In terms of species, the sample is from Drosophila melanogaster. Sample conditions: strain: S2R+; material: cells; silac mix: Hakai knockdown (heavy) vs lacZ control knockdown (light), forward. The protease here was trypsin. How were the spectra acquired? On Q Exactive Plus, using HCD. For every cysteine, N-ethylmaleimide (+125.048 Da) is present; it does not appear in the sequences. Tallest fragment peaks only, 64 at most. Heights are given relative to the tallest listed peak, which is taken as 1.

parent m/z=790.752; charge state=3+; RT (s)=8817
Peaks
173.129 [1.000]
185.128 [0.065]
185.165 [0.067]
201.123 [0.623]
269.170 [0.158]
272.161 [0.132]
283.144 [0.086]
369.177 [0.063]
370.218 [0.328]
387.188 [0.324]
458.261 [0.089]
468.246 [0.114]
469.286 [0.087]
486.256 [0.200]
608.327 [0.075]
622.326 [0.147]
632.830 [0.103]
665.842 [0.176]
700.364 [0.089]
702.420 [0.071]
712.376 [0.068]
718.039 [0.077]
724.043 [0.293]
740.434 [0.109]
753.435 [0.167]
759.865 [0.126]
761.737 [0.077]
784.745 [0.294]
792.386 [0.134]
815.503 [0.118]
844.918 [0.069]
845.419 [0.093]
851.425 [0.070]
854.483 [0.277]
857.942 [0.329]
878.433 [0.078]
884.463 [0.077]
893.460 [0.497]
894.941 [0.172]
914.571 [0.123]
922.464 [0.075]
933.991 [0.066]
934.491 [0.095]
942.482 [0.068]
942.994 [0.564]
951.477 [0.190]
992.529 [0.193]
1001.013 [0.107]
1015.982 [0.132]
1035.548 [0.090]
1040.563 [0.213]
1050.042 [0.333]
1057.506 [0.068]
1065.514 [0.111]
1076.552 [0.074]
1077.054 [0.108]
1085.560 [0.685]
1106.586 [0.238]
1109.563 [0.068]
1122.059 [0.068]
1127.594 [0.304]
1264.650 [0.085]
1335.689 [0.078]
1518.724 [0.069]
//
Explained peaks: y2 269.170; y3 370.218; y4 469.286; y7 753.435; y8 854.483; y9 1040.563; y10 1127.594; y11 1264.650; y11(2+) 632.830; y12 1335.689; y15(2+) 857.942; y16(2+) 893.460; y17(2+) 942.994; y18(2+) 992.529; y19(2+) 1050.042; y19(3+) 700.364; y20(2+) 1085.560; y20(3+) 724.043; y21(3+) 761.737; b2 201.123; b3 272.161; b4 387.188; b5 486.256; b9 922.464; b10 1035.548; b11 1106.586; b12(2+) 622.326; b13(2+) 665.842; b17(2+) 894.941; b18(2+) 951.477; b19(2+) 1001.013; y16-H2O(2+) 884.463; y17-H2O(2+) 933.991; y20-H2O(2+) 1076.552; y20-NH3(2+) 1077.054; b4-H2O 369.177; b5-H2O 468.246; b18-H2O(2+) 942.482; a2 173.129; a5 458.261; parent-H2O(3+) 784.745; internal-LA 185.128; y17-H2O(2+) isotope 934.491
Candidates, best first:
* SLADVVAHEIAHSWTGNLVTNK(+8.01), probability 0.99
PTMs: a heavy SILAC label on K22
Chemical formula: C98[13C]6H164N28[15N]2O33
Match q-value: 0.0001